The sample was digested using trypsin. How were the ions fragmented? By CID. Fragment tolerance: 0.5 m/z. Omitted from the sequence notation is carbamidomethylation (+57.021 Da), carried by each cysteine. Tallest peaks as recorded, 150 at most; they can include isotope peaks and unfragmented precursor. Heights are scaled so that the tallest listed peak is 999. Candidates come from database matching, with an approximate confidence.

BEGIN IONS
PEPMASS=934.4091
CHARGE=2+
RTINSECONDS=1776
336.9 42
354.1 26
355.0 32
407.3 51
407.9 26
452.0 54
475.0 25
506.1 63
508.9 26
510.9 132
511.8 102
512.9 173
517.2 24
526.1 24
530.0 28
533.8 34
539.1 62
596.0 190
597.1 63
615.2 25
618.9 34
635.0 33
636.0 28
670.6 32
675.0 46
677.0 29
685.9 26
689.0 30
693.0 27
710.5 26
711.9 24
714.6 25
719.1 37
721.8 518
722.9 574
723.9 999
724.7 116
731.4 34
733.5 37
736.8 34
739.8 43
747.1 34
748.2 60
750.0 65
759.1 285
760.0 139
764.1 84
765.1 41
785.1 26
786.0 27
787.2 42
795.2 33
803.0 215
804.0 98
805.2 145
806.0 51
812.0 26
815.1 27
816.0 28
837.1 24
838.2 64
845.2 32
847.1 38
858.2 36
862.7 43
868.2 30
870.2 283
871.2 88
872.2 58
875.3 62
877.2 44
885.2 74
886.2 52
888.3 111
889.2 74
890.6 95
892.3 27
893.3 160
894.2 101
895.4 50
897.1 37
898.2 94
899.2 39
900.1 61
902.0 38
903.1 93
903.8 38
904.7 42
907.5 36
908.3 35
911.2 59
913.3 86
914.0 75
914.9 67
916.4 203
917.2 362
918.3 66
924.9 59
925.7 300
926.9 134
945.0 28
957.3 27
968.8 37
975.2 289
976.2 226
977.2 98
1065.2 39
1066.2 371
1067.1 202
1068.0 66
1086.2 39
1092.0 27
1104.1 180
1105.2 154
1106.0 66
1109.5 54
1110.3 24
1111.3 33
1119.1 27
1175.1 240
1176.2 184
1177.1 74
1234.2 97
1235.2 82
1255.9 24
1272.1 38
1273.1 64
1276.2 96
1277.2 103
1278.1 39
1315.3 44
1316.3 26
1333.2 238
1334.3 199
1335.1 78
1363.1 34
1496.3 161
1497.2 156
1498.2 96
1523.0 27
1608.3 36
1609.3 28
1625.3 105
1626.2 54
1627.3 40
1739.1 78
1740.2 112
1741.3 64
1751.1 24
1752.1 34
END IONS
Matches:
- KNEYGTAESEYGSGYGR | 0.99
Mods: none; Molecular formula: C79H114N22O31; Calculated mass: 1866.8020 Da; Bonds covered: 12 of 16; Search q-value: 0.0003; Residues the ladder does not order: K1-N2, G14-R17
Labelled peaks:
m/z 355.0: b3-NH3
m/z 452.0: y4
m/z 539.1: y5
m/z 596.0: y6
m/z 597.1: y6 13C
m/z 675.0: b6-H2O
m/z 693.0: b6
m/z 747.1: b7-NH3
m/z 759.1: y7
m/z 760.0: y7 13C
m/z 764.1: b7
m/z 765.1: b7 13C
m/z 870.2: y16 2+ or y8-H2O
m/z 888.3: y8
m/z 889.2: y8 13C
m/z 893.3: b8
m/z 894.2: b8 13C
m/z 975.2: y9
m/z 976.2: y9 13C
m/z 1086.2: y10-H2O
m/z 1104.1: y10
m/z 1105.2: y10 13C
m/z 1175.1: y11
m/z 1176.2: y11 13C
m/z 1276.2: y12
m/z 1315.3: y13-H2O
m/z 1333.2: y13
m/z 1334.3: y13 13C
m/z 1496.3: y14
m/z 1497.2: y14 13C
m/z 1625.3: y15
m/z 1626.2: y15 13C